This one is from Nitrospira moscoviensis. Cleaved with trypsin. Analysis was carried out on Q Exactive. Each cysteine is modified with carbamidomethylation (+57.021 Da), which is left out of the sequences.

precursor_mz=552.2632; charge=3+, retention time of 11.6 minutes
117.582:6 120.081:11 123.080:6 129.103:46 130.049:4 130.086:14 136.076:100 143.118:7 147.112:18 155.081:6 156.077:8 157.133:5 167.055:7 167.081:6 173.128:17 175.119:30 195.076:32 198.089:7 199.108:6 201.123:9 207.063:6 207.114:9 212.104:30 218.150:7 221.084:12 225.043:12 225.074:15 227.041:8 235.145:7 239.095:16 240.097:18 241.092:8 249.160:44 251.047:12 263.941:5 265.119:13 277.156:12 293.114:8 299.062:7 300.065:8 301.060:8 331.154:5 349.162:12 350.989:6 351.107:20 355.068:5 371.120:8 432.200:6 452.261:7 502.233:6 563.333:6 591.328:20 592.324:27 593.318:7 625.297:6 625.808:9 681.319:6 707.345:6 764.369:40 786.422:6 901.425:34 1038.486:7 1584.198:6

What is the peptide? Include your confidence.
IYEPNHHGDAAFQR (99%)

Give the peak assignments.
175.119 [y1], 592.324 [y5], 707.345 [y6], 764.369 [y7], 901.425 [y8], 1038.486 [y9], 625.297 [y11(2+)], 277.156 [b2], 249.160 [a2], 349.162 [internal PNH], 120.081 [Imm-F], 136.076 [Imm-Y]

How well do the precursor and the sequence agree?
The calculated m/z comes out at 552.2622, for an error of +1.8 ppm.

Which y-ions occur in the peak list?
y1, y5, y6, y7, y8, y9 and y11.